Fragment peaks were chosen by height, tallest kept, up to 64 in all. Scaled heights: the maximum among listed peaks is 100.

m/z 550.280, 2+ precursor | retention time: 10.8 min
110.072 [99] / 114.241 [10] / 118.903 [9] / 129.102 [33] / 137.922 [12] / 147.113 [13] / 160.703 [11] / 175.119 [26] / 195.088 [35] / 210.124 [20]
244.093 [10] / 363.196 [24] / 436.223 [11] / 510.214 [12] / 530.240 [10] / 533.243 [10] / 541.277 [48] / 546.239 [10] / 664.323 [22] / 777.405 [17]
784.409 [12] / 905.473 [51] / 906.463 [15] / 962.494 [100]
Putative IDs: {"HGGALSVDSTR": "99%"}
Mods: none; Calculated monoisotopic mass: 1098.5418 Da; Intensity explained: 70%; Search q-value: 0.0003; Source protein: histidine kinase (C3Y92_09655, A0A4P6HJT2)
Annotated peaks: [(175.12, "y1"), (363.20, "y3"), (664.32, "y6"), (777.41, "y7"), (905.47, "y9"), (962.49, "y10"), (195.09, "b2"), (436.22, "b5"), (541.28, "precursor-H2O 2+"), (110.07, "imm H")]

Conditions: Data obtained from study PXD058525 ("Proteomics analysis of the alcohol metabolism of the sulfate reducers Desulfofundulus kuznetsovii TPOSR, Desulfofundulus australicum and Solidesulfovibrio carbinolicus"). Conditions of this sample: material: cells; genotype: wild type; treatment: electron donor: methanol; dose: 20 mM; medium: sulfate basal medium with cobalt and vitamin B12; time: mid-exponential phase. The peptides come from proteins digested with trypsin. These are HCD spectra acquired on Orbitrap Exploris 480.